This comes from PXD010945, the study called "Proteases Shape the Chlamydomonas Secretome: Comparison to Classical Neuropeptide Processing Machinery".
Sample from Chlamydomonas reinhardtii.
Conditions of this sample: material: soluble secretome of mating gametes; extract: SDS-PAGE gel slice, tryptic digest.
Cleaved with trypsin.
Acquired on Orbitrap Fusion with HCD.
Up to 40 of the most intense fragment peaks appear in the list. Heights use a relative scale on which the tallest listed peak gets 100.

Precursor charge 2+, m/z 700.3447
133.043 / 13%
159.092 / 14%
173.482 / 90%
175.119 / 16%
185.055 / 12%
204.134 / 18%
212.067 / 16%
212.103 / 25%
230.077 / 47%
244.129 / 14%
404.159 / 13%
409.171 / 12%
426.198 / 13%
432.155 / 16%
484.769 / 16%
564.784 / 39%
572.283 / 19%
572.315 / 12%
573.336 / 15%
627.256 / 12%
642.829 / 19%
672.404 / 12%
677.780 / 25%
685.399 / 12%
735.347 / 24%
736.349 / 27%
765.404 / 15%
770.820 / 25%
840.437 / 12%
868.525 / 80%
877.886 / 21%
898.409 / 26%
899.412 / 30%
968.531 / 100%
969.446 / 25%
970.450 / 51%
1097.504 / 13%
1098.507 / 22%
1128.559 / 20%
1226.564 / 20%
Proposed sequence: N(+0.98)GVC(+57.02)PWLRPDGK
Chance of being right: 0.98
Chemical formula: C61H94N18O18S
Calculated mass: 1398.6714 Da
Precursor mass error: +2.4 ppm
From protein: S-adenosylmethionine synthase (METM, A8HYU5)
Taxon: Chlamydomonas reinhardtii
Fragment assignments:
133.043 / 13% immonium C(cam)
159.092 / 14% immonium W
173.482 / 90% n/a
175.119 / 16% n/a
185.055 / 12% n/a
204.134 / 18% y2
212.067 / 16% n/a
212.103 / 25% n/a
230.077 / 47% n/a
244.129 / 14% a3
404.159 / 13% a4
409.171 / 12% n/a
426.198 / 13% n/a
432.155 / 16% b4
484.769 / 16% y8 2+
564.784 / 39% y9 2+
572.283 / 19% n/a
572.315 / 12% y5
573.336 / 15% n/a
627.256 / 12% n/a
642.829 / 19% y11 2+
672.404 / 12% n/a
677.780 / 25% n/a
685.399 / 12% y6
735.347 / 24% n/a
736.349 / 27% n/a
765.404 / 15% int(PWLRPD)
770.820 / 25% n/a
840.437 / 12% n/a
868.525 / 80% n/a
877.886 / 21% n/a
898.409 / 26% n/a
899.412 / 30% n/a
968.531 / 100% y8
969.446 / 25% n/a
970.450 / 51% n/a
1097.504 / 13% n/a
1098.507 / 22% n/a
1128.559 / 20% y9
1226.564 / 20% n/a